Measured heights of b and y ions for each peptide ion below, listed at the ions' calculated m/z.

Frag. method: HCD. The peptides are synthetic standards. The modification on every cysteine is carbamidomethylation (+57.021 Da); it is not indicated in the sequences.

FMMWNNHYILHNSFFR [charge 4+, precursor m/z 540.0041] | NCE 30
175.119 136 y1
279.116 261 b2
322.187 34 y2
404.198 340 y6 2+
460.741 114 y7 2+
469.256 136 y3
517.283 23 y8 2+
521.260 114 y12 3+
556.288 295 y4
583.287 545 y13 3+
598.814 159 y9 2+
626.967 999 y14 3+
667.344 204 y10 2+
670.331 636 y5
670.647 238 y15 3+
724.365 204 y11 2+
781.387 613 y12 2+
807.390 397 y6
874.426 647 y13 2+
920.474 227 y7
939.946 102 y14 2+
1033.558 159 y8
1196.621 102 y9

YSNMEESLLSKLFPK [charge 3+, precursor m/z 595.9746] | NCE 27
147.113 20 y1
244.166 260 y2
251.103 310 b2
360.226 30 y6 2+
365.146 90 b3
391.234 60 y3
416.768 30 y7 2+
473.310 20 y8 2+
496.186 20 b4
504.318 40 y4
516.826 50 y9 2+
581.348 110 y10 2+
632.413 40 y5
645.869 350 y11 2+
711.389 350 y12 2+
719.445 140 y6
768.411 999 y13 2+
811.927 989 y14 2+
832.529 110 y7
945.613 40 y8
1032.645 50 y9
1161.688 50 y10
1290.730 30 y11

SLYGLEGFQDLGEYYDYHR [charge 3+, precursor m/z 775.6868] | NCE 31
175.119 290 y1
201.123 480 b2
238.124 30 y3 2+
312.178 230 y2
364.187 80 b3
377.169 40 y5 2+
421.208 120 b4
458.701 60 y6 2+
475.241 509 y3
523.222 20 y7 2+
534.292 40 b5
551.733 50 y8 2+
590.268 340 y4
608.275 50 y9 2+
663.335 20 b6
665.789 30 y10 2+
729.818 60 y11 2+
753.331 430 y5
803.352 40 y12 2+
831.863 150 y13 2+
896.384 130 y14 2+
916.395 490 y6
952.926 40 y15 2+
981.437 120 y16 2+
1045.437 200 y7
1062.969 80 y17 2+
1102.459 999 y8
1110.510 20 b10
1215.543 350 y9
1330.570 360 y10
1458.628 160 y11
1605.697 30 y12
1662.718 70 y13
1791.761 20 y14

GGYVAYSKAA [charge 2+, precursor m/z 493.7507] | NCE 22
161.092 110 y2
278.114 559 b3
289.187 60 y3
355.198 60 y7 2+
376.219 150 y4
377.182 290 b4
413.708 40 b8 2+
436.729 90 y8 2+
448.219 300 b5
449.227 140 b9 2+
539.282 729 y5
610.320 999 y6
698.314 50 b7
709.388 300 y7
826.409 70 b8
897.446 100 b9

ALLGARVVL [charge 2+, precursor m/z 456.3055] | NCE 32
132.102 60 y1
185.128 300 b2
231.170 20 y2
298.213 10 b3
364.245 20 y7 2+
486.340 30 y4
557.377 80 y5
582.372 30 b6
614.398 959 y6
681.441 60 b7
727.482 999 y7
780.509 30 b8
840.567 20 y8

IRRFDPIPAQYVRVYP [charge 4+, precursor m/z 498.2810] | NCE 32
116.071 280 y1
279.134 30 y2
344.698 999 b5 2+
393.224 60 b6 2+
449.767 559 b7 2+
498.293 50 b8 2+
533.811 300 b9 2+
534.303 210 y4
538.307 210 b13 3+
571.330 90 b14 3+
597.841 150 b10 2+
625.684 100 b15 3+
626.344 50 y15 3+
633.372 120 y5
679.372 20 b11 2+
688.389 50 b5
796.435 200 y6
924.494 20 y7